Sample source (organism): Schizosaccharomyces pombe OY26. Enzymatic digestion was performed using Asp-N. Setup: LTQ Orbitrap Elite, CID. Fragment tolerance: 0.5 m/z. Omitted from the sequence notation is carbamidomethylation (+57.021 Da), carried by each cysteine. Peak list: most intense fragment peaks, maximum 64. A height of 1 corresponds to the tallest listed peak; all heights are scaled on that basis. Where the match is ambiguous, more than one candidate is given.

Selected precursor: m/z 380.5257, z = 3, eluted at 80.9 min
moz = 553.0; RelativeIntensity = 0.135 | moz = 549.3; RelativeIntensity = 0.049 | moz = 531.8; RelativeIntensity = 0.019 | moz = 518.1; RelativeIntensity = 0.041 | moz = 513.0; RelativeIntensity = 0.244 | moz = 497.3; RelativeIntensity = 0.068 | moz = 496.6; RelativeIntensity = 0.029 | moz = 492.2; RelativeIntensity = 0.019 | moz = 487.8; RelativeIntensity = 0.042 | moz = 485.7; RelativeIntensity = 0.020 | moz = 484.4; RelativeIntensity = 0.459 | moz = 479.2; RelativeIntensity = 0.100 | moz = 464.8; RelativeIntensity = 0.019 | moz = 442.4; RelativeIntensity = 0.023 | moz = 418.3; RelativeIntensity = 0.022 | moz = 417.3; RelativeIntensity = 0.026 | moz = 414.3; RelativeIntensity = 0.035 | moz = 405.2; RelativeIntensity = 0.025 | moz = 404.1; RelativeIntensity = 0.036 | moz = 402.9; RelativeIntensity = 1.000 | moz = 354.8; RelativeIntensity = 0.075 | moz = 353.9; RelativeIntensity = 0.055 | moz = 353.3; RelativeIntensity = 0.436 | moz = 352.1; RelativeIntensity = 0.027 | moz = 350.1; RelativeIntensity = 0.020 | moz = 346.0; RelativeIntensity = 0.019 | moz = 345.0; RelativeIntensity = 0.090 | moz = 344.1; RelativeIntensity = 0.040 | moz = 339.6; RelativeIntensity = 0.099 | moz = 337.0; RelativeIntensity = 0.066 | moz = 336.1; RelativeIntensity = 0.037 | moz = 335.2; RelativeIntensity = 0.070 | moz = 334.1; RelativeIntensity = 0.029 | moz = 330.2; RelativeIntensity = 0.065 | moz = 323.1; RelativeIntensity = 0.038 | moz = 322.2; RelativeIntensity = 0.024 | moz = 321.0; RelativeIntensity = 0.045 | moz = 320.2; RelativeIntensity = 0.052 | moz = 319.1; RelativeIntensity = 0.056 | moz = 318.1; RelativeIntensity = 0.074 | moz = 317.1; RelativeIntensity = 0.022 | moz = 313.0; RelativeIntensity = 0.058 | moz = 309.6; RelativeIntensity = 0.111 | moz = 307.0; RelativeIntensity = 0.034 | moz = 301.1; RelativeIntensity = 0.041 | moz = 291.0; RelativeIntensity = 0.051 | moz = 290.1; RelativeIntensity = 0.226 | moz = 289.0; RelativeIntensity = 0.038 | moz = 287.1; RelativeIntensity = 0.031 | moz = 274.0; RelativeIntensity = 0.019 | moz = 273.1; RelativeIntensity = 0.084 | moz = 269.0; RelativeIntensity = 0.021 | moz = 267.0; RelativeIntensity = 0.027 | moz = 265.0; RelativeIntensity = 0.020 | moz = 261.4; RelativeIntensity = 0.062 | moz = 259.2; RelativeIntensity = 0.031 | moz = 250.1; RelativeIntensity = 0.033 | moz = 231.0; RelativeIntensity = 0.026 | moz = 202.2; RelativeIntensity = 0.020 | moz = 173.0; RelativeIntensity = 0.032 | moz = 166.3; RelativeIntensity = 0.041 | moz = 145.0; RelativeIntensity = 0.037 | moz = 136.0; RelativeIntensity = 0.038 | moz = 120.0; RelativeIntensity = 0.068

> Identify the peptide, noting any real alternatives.
DGYVRVHFF (prob. 0.99)

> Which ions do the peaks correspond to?
imm F: 120.0
imm Y: 136.0
b2: 173.0
y5^2+: 353.3
y6^2+: 402.9
b8-17^2+ or b8-18^2+: 479.2
y7^2+: 484.4
y8^2+: 513.0
y4: 549.3

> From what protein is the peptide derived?
Eukaryotic translation initiation factor 3 subunit I (sum1, P79083), residues 309 to 317.